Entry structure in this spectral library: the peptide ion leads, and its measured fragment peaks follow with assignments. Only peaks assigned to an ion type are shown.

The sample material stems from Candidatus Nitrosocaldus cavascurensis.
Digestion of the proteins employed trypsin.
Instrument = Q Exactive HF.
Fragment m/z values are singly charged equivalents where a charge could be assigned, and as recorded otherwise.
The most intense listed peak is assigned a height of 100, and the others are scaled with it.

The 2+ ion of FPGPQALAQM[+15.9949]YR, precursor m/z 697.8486
[101.071]=15 <imm(Q)>|[120.081]=43 <imm(F)>|[136.075]=15 <imm(Y)>
[175.119]=20 <y1>|[217.133]=32 <a2>|[245.128]=17 <b2>
[283.140]=19 <internal GPQ>|[297.155]=7 <internal PQA>|[302.149]=7 <b3>
[451.229]=8 <internal PGPQA>|[575.785]=9 <y10 2+>|[620.314]=10 <y5-CH4SO>
[684.312]=42 <y5>|[733.398]=19 <y6-CH4SO>|[797.398]=34 <y6>
[804.434]=34 <y7-CH4SO>|[868.432]=39 <y7>|[996.487]=15 <y8>
[1029.547]=23 <y9-CH4SO>|[1086.568]=52 <y10-CH4SO>|[1093.543]=52 <y9>
[1150.567]=26 <y10>|[1183.621]=66 <y11-CH4SO>|[1247.618]=100 <y11>
Chance of being right: 99%

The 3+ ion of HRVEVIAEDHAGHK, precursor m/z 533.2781
[129.102]=33 <y1-H2O>|[130.086]=9 <y1-NH3>|[147.113]=13 <y1>
[261.642]=21 <b4 2+>|[275.149]=6 <y5 2+>|[341.192]=7 <y3>
[403.239]=7 <b7 2+>|[412.230]=12 <y4>|[432.701]=7 <y8 2+>
[522.277]=21 <b4>|[549.290]=13 <y5>|[593.352]=26 <a5>
[593.803]=6 <b10 2+>|[621.347]=100 <b5>|[664.315]=12 <y6>
[706.438]=6 <a6>|[734.431]=37 <b6>|[775.346]=5 <y7-H2O>
[793.361]=26 <y7>|[805.464]=14 <b7>|[846.385]=7 <y8-H2O>
[864.396]=39 <y8>|[1049.537]=26 <b9>|[1257.629]=10 <b11>
[1314.654]=13 <b12>|[1423.715]=15 <a13>|[1451.711]=12 <b13>
[1597.826]=53 <parent>
Chance of being right: 99%

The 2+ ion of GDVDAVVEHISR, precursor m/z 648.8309
[110.072]=3 <imm(H)>|[145.061]=2 <a2>|[173.056]=8 <b2>
[175.119]=8 <y1>|[187.071]=5 <internal DA>|[187.108]=4 <internal DV-CO>
[201.124]=3 <internal IS>|[215.103]=11 <internal DV>|[229.119]=3 <internal VE>
[244.129]=4 <a3>|[262.151]=10 <y2>|[272.124]=12 <b3>
[286.140]=14 <internal VDA>|[330.130]=3 <internal DVD>|[369.141]=3 <b4-H2O>
[375.235]=9 <y3>|[385.208]=4 <internal VDAV>|[387.151]=14 <b4>
[430.193]=8 <a5>|[440.177]=4 <b5-H2O>|[458.188]=24 <b5>
[512.295]=25 <y4>|[529.260]=3 <a6>|[557.257]=9 <b6>
[623.323]=3 <y5-H2O>|[641.337]=44 <y5>|[723.383]=3 <y6-NH3>
[740.405]=100 <y6>|[839.474]=61 <y7>|[910.511]=45 <y8>
[1025.538]=48 <y9>|[1035.513]=3 <b10>|[1124.607]=9 <y10>
Chance of being right: 99%

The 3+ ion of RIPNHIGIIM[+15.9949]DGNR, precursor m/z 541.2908
[175.119]=8 <y1>|[270.192]=3 <b2>|[346.182]=16 <y3>
[376.152]=3 <internal IM[+15.9949]D>|[453.293]=3 <a4>|[461.209]=4 <y4>
[481.288]=39 <b4>|[544.247]=9 <y5-CH4SO>|[590.351]=36 <a5>
[601.319]=6 <b5-NH3>|[608.243]=8 <y5>|[618.346]=100 <b5>
[657.331]=12 <y6-CH4SO>|[703.434]=5 <a6>|[721.328]=9 <y6>
[731.431]=8 <b6>|[770.413]=4 <y7-CH4SO>|[771.424]=5 <b7-NH3>
[788.451]=32 <b7>|[827.436]=54 <y8-CH4SO>|[834.418]=5 <y7>
[873.540]=12 <a8>|[891.434]=38 <y8>|[901.533]=8 <b8>
[940.519]=8 <y9-CH4SO>|[1004.517]=3 <y9>
Chance of being right: 99%

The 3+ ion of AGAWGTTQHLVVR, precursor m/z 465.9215
[101.071]=15 <a2>|[110.072]=10 <imm(H)>|[129.066]=34 <b2>
[131.082]=3 <internal GT-CO>|[159.077]=6 <internal GT>|[159.092]=67 <imm(W)>
[175.119]=27 <y1>|[200.103]=10 <b3>|[230.114]=4 <internal TQ>
[230.129]=12 <internal AW-CO>|[244.108]=3 <internal WG>|[251.150]=3 <internal HL>
[258.124]=7 <internal AW>|[274.187]=9 <y2>|[315.145]=3 <internal GAW>
[358.187]=6 <a4>|[367.719]=5 <y6-NH3 2+>|[373.256]=17 <y3>
[386.181]=3 <b4>|[486.339]=26 <y4>|[589.823]=3 <y10-H2O 2+>
[623.399]=52 <y5>|[734.431]=3 <y6-NH3>|[751.457]=21 <y6>
[834.493]=4 <y7-H2O>|[852.504]=36 <y7>|[935.539]=8 <y8-H2O>
[953.552]=22 <y8>|[992.562]=34 <y9-H2O>|[1010.575]=100 <y9>
[1179.628]=60 <y10-NH3>|[1196.653]=33 <y10>|[1324.708]=5 <y12>
Chance of being right: 99%

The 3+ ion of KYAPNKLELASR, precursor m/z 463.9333
[101.108]=9 <a1>|[136.076]=31 <imm(Y)>|[175.119]=16 <y1>
[333.189]=17 <y3>|[340.197]=20 <internal PNK>|[446.271]=47 <y4>
[465.767]=10 <y8 2+>|[557.305]=10 <y5-H2O>|[575.314]=100 <y5>
[688.398]=68 <y6>|[702.389]=11 <b6>|[816.490]=12 <y7>
[930.533]=13 <y8>|[1010.563]=21 <y9-NH3>|[1027.589]=82 <y9>
[1081.595]=14 <y10-NH3>|[1098.626]=48 <y10>|[1244.661]=11 <y11-NH3>
[1261.689]=17 <y11>
Chance of being right: 99%